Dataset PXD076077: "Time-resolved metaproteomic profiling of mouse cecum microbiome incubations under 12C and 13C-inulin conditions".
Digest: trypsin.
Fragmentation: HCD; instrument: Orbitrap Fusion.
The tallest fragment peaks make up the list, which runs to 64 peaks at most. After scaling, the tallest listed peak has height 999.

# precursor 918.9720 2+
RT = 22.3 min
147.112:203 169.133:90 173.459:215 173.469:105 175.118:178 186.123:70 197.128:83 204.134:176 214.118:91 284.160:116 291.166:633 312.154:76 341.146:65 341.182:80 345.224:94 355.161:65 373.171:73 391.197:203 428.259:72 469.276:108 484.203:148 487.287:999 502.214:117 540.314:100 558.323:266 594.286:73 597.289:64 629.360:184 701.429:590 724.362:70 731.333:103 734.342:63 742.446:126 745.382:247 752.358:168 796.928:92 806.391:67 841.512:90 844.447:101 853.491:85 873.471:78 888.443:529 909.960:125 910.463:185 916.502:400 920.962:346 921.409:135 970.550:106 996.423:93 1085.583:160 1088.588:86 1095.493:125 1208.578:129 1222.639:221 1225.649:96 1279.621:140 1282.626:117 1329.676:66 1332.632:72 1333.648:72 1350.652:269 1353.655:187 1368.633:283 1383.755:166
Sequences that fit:
* EDKELHDEVIAAPVSGK, 99%
PTMs: none
Calculated mass: 1835.9265 Da
Error: +1.6 ppm
Matched intensity: 54%
Cleavages seen: 14 of 16
Fragment matches:
147.112:203[y1+] 169.133:90[int PV-CO] 173.459:215[none] 173.469:105[none] 175.118:178[none] 186.123:70[y2-H2O+] 197.128:83[int PV] 204.134:176[y2+] 214.118:91[none] 284.160:116[int PVS] 291.166:633[y3+] 312.154:76[none] 341.146:65[none] 341.182:80[int PVSG] 345.224:94[none] 355.161:65[b3-H2O+] 373.171:73[b3+] 391.197:203[none] 428.259:72[none] 469.276:108[y5-H2O+] 484.203:148[b4-H2O+] 487.287:999[y5+] 502.214:117[b4+] 540.314:100[y6-H2O+] 558.323:266[y6+] 594.286:73[none] 597.289:64[b5-H2O+] 629.360:184[y7+] 701.429:590[none] 724.362:70[a6+] 731.333:103[none] 734.342:63[b6-H2O+] 742.446:126[y8+] 745.382:247[none] 752.358:168[b6+] 796.928:92[y15++] 806.391:67[none] 841.512:90[y9+] 844.447:101[none] 853.491:85[none] 873.471:78[none] 888.443:529[none] 909.960:125[precursor-H2O++] 910.463:185[precursor-NH3++] 916.502:400[none] 920.962:346[none] 921.409:135[none] 970.550:106[y10+] 996.423:93[b8+] 1085.583:160[y11+] 1088.588:86[none] 1095.493:125[b9+] 1208.578:129[b10+] 1222.639:221[y12+] 1225.649:96[none] 1279.621:140[b11+] 1282.626:117[none] 1329.676:66[none] 1332.632:72[b12-H2O+] 1333.648:72[none] 1350.652:269[b12+] 1353.655:187[none] 1368.633:283[none] 1383.755:166[none]